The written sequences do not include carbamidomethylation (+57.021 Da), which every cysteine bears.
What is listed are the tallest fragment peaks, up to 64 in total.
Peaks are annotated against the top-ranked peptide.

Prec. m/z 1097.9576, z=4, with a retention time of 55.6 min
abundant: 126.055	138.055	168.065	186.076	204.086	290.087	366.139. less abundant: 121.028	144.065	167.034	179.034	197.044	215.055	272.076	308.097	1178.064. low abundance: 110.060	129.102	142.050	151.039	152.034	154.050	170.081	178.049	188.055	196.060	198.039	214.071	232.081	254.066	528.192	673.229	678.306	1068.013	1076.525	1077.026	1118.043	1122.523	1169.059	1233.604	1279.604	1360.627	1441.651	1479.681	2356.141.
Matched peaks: no ion series assigned
Possible identities: no reliable match
Observed mass: 4387.801 Da

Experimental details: Sample from Mus musculus. Sample conditions: strain: CD1; material: plasma; extract: heparin-bound fraction; health: normal pancreas. Protein digestion was performed with trypsin. The mass spectrometer was Q Exactive.